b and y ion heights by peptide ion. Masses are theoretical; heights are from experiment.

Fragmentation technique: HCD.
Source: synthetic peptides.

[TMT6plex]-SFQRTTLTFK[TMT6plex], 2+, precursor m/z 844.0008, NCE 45
• 317.202: 100 (b1)
• 376.276: 78 (y1)
• 464.271: 72 (b2)
• 523.344: 26 (y2)
• 592.329: 67 (b3)
• 624.392: 28 (y3)
• 748.430: 14 (b4)
• 939.571: 7 (y6)
• 950.526: 7 (b6)
• 1311.726: 8 (b9)

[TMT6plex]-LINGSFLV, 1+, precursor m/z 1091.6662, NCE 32
• 343.254: 100 (b1)
• 456.338: 83 (b2)
• 570.381: 48 (b3)
• 627.403: 33 (b4)
• 714.435: 72 (b5)
• 861.503: 84 (b6)
• 974.587: 58 (b7)

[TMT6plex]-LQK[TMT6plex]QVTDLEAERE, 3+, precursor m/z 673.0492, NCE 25
• 304.162: 11 (y2)
• 343.254: 5 (b1)
• 414.789: 6 (b3^2)
• 471.313: 4 (b2)
• 478.818: 11 (b4^2)
• 504.241: 18 (y4)
• 528.352: 27 (b5^2)
• 578.876: 8 (b6^2)
• 633.284: 4 (y5)
• 636.390: 100 (b7^2)
• 692.932: 8 (b8^2)
• 746.368: 33 (y6)
• 757.453: 29 (b9^2)
• 773.917: 4 (y11^2)
• 792.972: 5 (b10^2)
• 837.947: 7 (y12^2)
• 857.493: 29 (b11^2)
• 861.395: 5 (y7)
• 962.443: 11 (y8)

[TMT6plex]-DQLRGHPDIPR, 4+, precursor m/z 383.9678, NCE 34
• 175.119: 18 (y1)
• 272.172: 45 (y2)
• 299.171: 69 (y5^2)
• 312.845: 3 (b6^3)
• 345.197: 19 (b1)
• 371.724: 18 (b4^2)
• 383.539: 28 (b8^3)
• 385.256: 53 (y3)
• 396.891: 2 (y10^3)
• 400.235: 21 (b5^2)
• 468.764: 100 (b6^2)
• 473.256: 9 (b2)
• 474.262: 2 (y8^2)
• 500.283: 74 (y4)
• 574.804: 14 (b8^2)
• 586.340: 3 (b3)
• 597.336: 13 (y5)
• 799.462: 7 (b5)

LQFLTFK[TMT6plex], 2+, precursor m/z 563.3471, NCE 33
• 242.150: 86 (b2)
• 376.276: 32 (y1)
• 389.218: 35 (b3)
• 523.344: 52 (y2)
• 624.392: 100 (y3)
• 737.476: 43 (y4)
• 884.544: 81 (y5)

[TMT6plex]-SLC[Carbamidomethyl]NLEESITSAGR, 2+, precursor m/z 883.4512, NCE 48
• 175.119: 60 (y1)
• 232.140: 13 (y2)
• 303.178: 14 (y3)
• 317.202: 100 (b1)
• 390.210: 18 (y4)
• 430.286: 52 (b2)
• 491.257: 12 (y5)
• 590.317: 43 (b3)
• 604.341: 6 (y6)
• 691.373: 18 (y7)
• 704.360: 86 (b4)
• 817.444: 25 (b5)
• 820.416: 11 (y8)
• 946.487: 25 (b6)
• 949.458: 3 (y9)
• 1062.543: 4 (y10)
• 1075.529: 9 (b7)
• 1162.561: 6 (b8)

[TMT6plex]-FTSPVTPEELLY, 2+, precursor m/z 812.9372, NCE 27
• 182.081: 1 (y1)
• 295.165: 5 (y2)
• 565.318: 5 (b3)
• 761.440: 20 (b5)
• 763.387: 5 (y6)
• 862.487: 100 (b6)
• 1088.583: 4 (b8)
• 1217.625: 18 (b9)
• 1330.709: 11 (b10)

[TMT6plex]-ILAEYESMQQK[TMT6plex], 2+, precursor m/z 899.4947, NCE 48
• 343.254: 100 (b1)
• 376.276: 24 (y1)
• 456.338: 55 (b2)
• 504.334: 10 (y2)
• 527.375: 33 (b3)
• 632.393: 4 (y3)
• 656.418: 32 (b4)
• 763.433: 2 (y4)
• 819.481: 7 (b5)
• 850.465: 3 (y5)
• 948.524: 6 (b6)
• 1035.556: 3 (b7)

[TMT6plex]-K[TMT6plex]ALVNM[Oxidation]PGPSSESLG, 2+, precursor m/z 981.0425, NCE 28
• 189.123: 1 (y2)
• 276.155: 2 (y3)
• 492.230: 2 (y5)
• 587.428: 15 (b1)
• 614.878: 4 (b7^2)
• 643.389: 35 (b8^2)
• 658.465: 10 (b2)
• 676.315: 26 (y7)
• 691.915: 2 (b9^2)
• 733.336: 3 (y8)
• 735.431: 37 (b10^2)
• 771.549: 18 (b3)
• 778.947: 18 (b11^2)
• 830.389: 100 (y9)
• 843.468: 79 (b12^2)
• 870.618: 35 (b4)
• 886.984: 70 (b13^2)
• 943.526: 56 (b14^2)
• 977.424: 7 (y10)
• 984.661: 38 (b5)
• 1091.467: 6 (y11)
• 1131.696: 66 (b6)
• 1190.536: 2 (y12)
• 1285.770: 17 (b8)

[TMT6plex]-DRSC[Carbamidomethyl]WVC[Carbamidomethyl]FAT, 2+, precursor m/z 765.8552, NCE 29
• 120.066: 4 (y1)
• 191.103: 5 (y2)
• 338.171: 2 (y3)
• 345.197: 10 (b1)
• 467.724: 13 (b5^2)
• 498.202: 4 (y4)
• 501.298: 2 (b2)
• 517.258: 21 (b6^2)
• 597.270: 100 (y5)
• 670.807: 83 (b8^2)
• 706.326: 90 (b9^2)
• 934.440: 5 (b5)
• 1033.509: 12 (b6)
• 1186.513: 3 (y9)
• 1193.539: 6 (b7)
• 1340.608: 2 (b8)

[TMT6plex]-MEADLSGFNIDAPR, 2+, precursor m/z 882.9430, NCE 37
• 175.119: 27 (y1)
• 272.172: 19 (y2)
• 343.209: 100 (y3)
• 361.211: 19 (b1)
• 458.236: 7 (y4)
• 490.253: 23 (b2)
• 561.290: 9 (b3)
• 571.320: 2 (y5)
• 676.317: 58 (b4)
• 685.363: 3 (y6)
• 789.401: 14 (b5)
• 832.431: 3 (y7)
• 876.433: 13 (b6)
• 889.453: 7 (y8)
• 933.455: 20 (b7)
• 976.485: 9 (y9)
• 1080.523: 9 (b8)
• 1089.569: 29 (y10)
• 1194.566: 12 (b9)
• 1204.596: 6 (y11)
• 1275.633: 10 (y12)
• 1307.650: 2 (b10)
• 1404.675: 8 (y13)
• 1422.677: 13 (b11)
• 1493.714: 2 (b12)

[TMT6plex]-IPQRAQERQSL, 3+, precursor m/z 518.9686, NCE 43
• 132.102: 15 (y1)
• 219.134: 11 (y2)
• 343.254: 100 (b1)
• 347.193: 1 (y3)
• 362.737: 12 (b4^2)
• 398.256: 3 (b5^2)
• 440.307: 2 (b2)
• 462.285: 8 (b6^2)
• 494.270: 1 (y8^2)
• 503.294: 8 (y4)
• 526.806: 15 (b7^2)
• 568.366: 8 (b3)
• 604.857: 7 (b8^2)
• 606.826: 13 (y10^2)
• 632.336: 6 (y5)
• 760.395: 6 (y6)
• 831.432: 9 (y7)